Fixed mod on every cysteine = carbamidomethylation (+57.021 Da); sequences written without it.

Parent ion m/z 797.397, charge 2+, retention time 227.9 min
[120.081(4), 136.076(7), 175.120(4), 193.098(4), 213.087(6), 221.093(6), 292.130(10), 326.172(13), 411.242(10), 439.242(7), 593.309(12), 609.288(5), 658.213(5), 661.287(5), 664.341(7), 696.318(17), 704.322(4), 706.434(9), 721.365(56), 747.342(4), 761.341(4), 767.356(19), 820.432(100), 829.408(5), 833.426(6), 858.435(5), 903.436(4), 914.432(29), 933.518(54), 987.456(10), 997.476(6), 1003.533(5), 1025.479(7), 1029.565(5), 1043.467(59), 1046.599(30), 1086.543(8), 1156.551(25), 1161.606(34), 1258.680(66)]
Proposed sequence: N(+0.98)GYPDLIVGAFGVDR (confidence 0.95)
Modifications: deamidation on N1
Monoisotopic mass: 1592.7835 Da
Share of listed intensity explained: 56%
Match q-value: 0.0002
Protein: Integrin alpha-V (ITGAV, P06756)
Measured neutral mass: 1592.779 Da
Assigned peaks:
| m/z | ion |
|---|---|
| 175.120 | y1 |
| 593.309 | y5 |
| 664.341 | y6 |
| 721.365 | y7 |
| 820.432 | y8 |
| 933.518 | y9 |
| 1046.599 | y10 |
| 1258.680 | y12 |
| 661.287 | b6 |
| 1029.565 | y10-NH3 |
| 193.098 | int. GY-CO |
| 213.087 | int. PD |
| 221.093 | int. GY |
| 326.172 | int. PDL |
| 120.081 | imm F |
| 136.076 | imm Y |

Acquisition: Organisms in this study: Homo sapiens and Toxoplasma gondii RH. The sample: strain: RH AP2XII-1 mAID / AP2XI-2 mAID; material: infected human foreskin fibroblast cells; genotype: AP2XII-1 and AP2XI-2 conditional double knockdown (auxin-inducible degron); treatment: indole-3-acetic acid (AP2 depletion); time: 48 h; medium: DMEM with 10% fetal bovine serum. Cleaved with trypsin. Acquisition instrument: Q Exactive HF.